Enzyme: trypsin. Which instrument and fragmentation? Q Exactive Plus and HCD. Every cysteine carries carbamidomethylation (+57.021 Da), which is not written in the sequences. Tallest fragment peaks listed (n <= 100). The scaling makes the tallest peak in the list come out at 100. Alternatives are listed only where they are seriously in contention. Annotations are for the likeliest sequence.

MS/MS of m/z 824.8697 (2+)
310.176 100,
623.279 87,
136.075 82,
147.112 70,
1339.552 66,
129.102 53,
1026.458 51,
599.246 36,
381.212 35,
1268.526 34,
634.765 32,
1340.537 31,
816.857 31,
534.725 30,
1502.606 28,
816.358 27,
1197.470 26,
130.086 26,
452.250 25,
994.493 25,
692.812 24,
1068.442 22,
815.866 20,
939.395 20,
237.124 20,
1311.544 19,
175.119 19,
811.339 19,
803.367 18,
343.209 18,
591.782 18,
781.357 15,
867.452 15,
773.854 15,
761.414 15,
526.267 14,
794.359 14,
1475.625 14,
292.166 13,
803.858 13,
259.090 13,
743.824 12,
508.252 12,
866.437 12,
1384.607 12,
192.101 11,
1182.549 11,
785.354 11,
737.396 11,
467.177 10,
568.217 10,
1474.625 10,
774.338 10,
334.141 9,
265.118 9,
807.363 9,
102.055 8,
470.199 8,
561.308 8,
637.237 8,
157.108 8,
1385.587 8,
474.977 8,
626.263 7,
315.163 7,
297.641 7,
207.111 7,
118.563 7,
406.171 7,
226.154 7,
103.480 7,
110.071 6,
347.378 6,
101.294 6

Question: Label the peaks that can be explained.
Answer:
147.11,y(1)
310.18,y(2)
381.21,y(3)
452.25,y(4)
1026.46,y(9)
508.25,b(4)
623.28,b(5)
811.34,b(7)
406.17,b(7)++
939.40,b(8)
470.20,b(8)++
1068.44,b(9)
534.73,b(9)++
1197.47,b(10)
599.25,b(10)++
1268.53,b(11)
634.77,b(11)++
1339.55,b(12)
1502.61,b(13)
129.10,y(1)-H2O
130.09,y(1)-NH3
292.17,y(2)-H2O
1311.54,y(12)-H2O
1474.63,y(13)-H2O
815.87,prec-H2O++
816.36,prec-NH3++
237.12,internal YT-CO
259.09,internal EE
265.12,internal YT
467.18,internal YTSN(+0.98)
102.06,Imm-E
136.08,Imm-Y
816.86,prec-NH3++ M+1
1475.63,y(13)-H2O M+1

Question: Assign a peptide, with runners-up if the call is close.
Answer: RYTSN(+0.98)GMQEEAAYK (confident)

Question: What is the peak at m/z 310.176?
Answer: That peak, m/z 310.176, is y(2): the last 2 residues (YK), charge 1+.